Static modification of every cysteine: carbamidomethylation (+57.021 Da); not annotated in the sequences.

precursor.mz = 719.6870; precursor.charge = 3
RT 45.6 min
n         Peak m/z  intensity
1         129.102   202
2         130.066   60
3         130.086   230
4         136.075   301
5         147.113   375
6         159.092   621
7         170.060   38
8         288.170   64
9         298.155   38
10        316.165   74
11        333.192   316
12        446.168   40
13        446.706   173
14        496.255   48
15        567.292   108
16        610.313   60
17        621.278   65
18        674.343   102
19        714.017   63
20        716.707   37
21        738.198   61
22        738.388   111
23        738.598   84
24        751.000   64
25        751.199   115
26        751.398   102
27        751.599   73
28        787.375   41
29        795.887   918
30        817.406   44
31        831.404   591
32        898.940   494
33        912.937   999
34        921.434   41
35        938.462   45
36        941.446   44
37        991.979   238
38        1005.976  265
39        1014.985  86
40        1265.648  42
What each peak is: {"147.113": "y1+", "333.192": "y2+", "496.255": "y3+", "567.292": "y4+", "1265.648": "y10+", "621.278": "b4+", "446.706": "b6++", "610.313": "b9++", "674.343": "b10++", "795.887": "b12++", "831.404": "b13++", "912.937": "b14++", "1005.976": "b15++", "129.102": "y1-H2O+", "130.086": "y1-NH3+", "316.165": "y2-NH3+", "817.406": "y13-H2O++", "787.375": "b12-NH3++", "714.017": "prec-NH3+++", "136.075": "imm Y", "159.092": "imm W"}
Matches:
1) YWRDRDITLQQDAYWK (99%)
Modifications: none | Chemical formula: C99H141N27O28 | Matched intensity: 75% | Bond coverage: 8 of 15 | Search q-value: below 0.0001 | Source protein: Microtubule-associated protein 1A (Map1a, Q9QYR6)

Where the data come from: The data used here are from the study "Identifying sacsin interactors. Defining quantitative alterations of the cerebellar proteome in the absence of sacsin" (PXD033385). The study's record names Homo sapiens and Mus musculus. The peptides come from proteins digested with trypsin. Which fragmentation method? HCD.